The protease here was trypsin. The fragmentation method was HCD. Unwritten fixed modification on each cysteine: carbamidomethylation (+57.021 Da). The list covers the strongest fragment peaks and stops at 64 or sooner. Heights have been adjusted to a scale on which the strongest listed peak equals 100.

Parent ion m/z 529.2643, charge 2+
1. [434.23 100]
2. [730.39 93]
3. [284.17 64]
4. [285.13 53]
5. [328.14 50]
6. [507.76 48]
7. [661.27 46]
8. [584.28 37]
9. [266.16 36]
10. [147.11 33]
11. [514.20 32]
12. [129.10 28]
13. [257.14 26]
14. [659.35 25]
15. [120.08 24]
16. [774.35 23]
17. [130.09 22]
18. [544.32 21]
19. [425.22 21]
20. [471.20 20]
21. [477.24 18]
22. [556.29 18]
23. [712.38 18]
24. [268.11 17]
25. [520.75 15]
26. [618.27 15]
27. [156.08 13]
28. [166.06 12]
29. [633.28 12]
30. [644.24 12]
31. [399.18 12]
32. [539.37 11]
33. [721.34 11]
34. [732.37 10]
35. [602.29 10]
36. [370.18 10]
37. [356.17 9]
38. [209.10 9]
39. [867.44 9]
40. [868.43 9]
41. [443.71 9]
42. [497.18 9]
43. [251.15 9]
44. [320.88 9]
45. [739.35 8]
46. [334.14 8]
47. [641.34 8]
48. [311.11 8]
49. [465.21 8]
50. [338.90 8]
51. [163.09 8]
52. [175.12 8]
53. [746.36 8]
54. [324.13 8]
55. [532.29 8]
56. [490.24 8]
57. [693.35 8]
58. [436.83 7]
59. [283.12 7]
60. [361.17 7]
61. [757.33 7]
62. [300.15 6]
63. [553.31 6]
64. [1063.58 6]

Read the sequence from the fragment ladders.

Charge 2+ and m/z 529.2643 put the neutral mass of the precursor at 1056.514 Da.

y ladder (C-terminus first), start = water + proton (19.018):
y1 147.11: +128.09 = K
y2 284.17: +137.06 = H
y4 544.32: +260.15 = a mass that would fit F + L/I
y5 659.35: +115.03 = D
y6 730.39: +71.04 = A
y7 867.44: +137.05 = H
Last y ion to MH+: 190.08 = F with the terminal +43.01

b series, read from the N-terminus, starting from a proton (1.007):
b(n) 328.14: +327.13 = an unresolved gap
b(n) 399.18: +71.04 = A
b(n) 514.20: +115.02 = D
b(n) 661.27: +147.07 = F
b(n) 774.35: +113.08 = L/I
Gap between the last b ion and the whole peptide (MH+, less water): 265.16 = a mass that would fit H + K

Matched to (carb)-FHADFIHK, 1056.514 Da calc. The steps do not tell L from I, so the letters chosen there are not shown by the ladders.

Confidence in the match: 0.99
Explained peaks:
- 120.08: imm. F
- 129.10: y1-H2O
- 130.09: y1-NH3
- 147.11: y1
- 163.09: a1
- 209.10: internal HA
- 251.15: internal IH
- 266.16: y2-H2O
- 284.17: y2
- 300.15: a2
- 324.13: internal HAD
- 328.14: b2
- 334.14: internal ADF
- 399.18: b3
- 425.22: y7-H2O^2
- 434.23: y7^2
- 471.20: internal HADF
- 514.20: b4
- 520.75: precursor-NH3^2
- 544.32: y4
- 633.28: a5
- 641.34: y5-H2O
- 659.35: y5
- 661.27: b5
- 712.38: y6-H2O
- 730.39: y6
- 746.36: a6
- 774.35: b6
- 867.44: y7